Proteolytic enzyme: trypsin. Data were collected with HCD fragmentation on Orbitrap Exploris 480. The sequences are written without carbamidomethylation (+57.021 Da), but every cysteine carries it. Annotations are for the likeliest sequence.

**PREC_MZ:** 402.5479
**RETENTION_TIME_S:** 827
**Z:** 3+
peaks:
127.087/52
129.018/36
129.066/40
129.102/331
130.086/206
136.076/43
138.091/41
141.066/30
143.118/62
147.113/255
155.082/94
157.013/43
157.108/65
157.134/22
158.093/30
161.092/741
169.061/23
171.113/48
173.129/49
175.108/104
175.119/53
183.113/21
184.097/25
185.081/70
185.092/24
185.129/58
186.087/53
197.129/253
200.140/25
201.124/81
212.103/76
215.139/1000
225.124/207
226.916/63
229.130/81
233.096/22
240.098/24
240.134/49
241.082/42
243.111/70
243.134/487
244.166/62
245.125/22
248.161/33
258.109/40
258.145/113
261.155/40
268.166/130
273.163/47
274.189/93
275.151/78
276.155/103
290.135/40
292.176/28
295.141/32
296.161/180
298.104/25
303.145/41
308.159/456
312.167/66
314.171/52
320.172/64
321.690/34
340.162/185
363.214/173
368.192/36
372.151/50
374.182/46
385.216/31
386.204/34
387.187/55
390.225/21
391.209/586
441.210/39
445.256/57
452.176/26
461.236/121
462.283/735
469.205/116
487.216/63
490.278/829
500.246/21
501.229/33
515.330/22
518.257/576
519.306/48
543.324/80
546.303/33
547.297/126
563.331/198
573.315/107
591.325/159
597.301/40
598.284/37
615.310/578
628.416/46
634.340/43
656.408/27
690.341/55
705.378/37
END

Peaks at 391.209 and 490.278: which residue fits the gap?
A residue mass of 99.068, that of valine (V), matches the observed gap of 99.069.

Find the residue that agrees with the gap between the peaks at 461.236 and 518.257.
For a gap of 57.021, the match is glycine (G), with residue mass 57.021.

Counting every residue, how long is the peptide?
Length: 11 residues.

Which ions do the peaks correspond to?
147.113 y1 +K; 276.155 y2 +E; 461.236 y4 +GQ; 518.257 y5 +G; 615.310 y6 +P; 308.159 y6(2+); 296.161 y9(3+) +AVT; 320.172 b2 +RY; 391.209 b3 +A; 490.278 b4 +V; 591.325 b5 +T; 129.102 y1-H2O; 130.086 y1-NH3; 258.145 y2-H2O; 386.204 y3-H2O; 387.187 y3-NH3; 500.246 y5-H2O; 501.229 y5-NH3; 597.301 y6-H2O; 598.284 y6-NH3; 303.145 b2-NH3; 374.182 b3-NH3; 573.315 b5-H2O; 292.176 a2; 363.214 a3; 462.283 a4; 563.331 a5; 212.103 int(PGG); 243.111 int(GGQ); 340.162 int(PGGQ); 372.151 int(GGQE); 469.205 int(PGGQE); 136.076 imm Y

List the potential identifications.
RYAVTPGGQEK
Posterior probability: 99%